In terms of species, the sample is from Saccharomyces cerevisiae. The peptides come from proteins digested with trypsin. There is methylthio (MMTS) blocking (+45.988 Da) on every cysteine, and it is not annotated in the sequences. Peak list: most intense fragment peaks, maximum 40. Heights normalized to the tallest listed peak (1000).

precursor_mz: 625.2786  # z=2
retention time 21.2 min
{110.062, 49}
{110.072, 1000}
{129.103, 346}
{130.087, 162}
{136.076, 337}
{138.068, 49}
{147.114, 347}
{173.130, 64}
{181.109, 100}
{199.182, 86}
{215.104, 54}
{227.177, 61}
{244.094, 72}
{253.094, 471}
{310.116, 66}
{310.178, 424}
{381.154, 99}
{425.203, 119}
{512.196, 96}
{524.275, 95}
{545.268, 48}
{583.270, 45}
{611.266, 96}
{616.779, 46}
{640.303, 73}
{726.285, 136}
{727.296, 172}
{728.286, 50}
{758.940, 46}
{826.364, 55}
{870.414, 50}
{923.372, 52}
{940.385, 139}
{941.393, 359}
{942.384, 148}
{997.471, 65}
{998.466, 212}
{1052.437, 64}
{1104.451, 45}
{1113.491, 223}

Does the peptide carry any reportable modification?
No modifications to list.

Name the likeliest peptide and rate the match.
{"HDGAMVDVDYK": "99%"}

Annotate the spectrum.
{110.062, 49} [unknown]
{110.072, 1000} [imm H]
{129.103, 346} [y1-H2O]
{130.087, 162} [y1-NH3]
{136.076, 337} [imm Y]
{138.068, 49} [unknown]
{147.114, 347} [y1]
{173.130, 64} [unknown]
{181.109, 100} [unknown]
{199.182, 86} [unknown]
{215.104, 54} [int. VD]
{227.177, 61} [unknown]
{244.094, 72} [int. DGA]
{253.094, 471} [b2]
{310.116, 66} [b3]
{310.178, 424} [y2]
{381.154, 99} [b4]
{425.203, 119} [y3]
{512.196, 96} [b5]
{524.275, 95} [y4]
{545.268, 48} [unknown]
{583.270, 45} [a6]
{611.266, 96} [b6]
{616.779, 46} [unknown]
{640.303, 73} [unknown]
{726.285, 136} [b7]
{727.296, 172} [unknown]
{728.286, 50} [unknown]
{758.940, 46} [unknown]
{826.364, 55} [unknown]
{870.414, 50} [unknown]
{923.372, 52} [unknown]
{940.385, 139} [b9]
{941.393, 359} [unknown]
{942.384, 148} [unknown]
{997.471, 65} [y9]
{998.466, 212} [unknown]
{1052.437, 64} [unknown]
{1104.451, 45} [unknown]
{1113.491, 223} [unknown]

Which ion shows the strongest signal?
The signal at m/z 110.072 corresponds to imm H, namely the immonium ion of histidine.

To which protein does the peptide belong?
Respiratory growth induced protein 2 (RGI2, P40188), residues 146 to 156.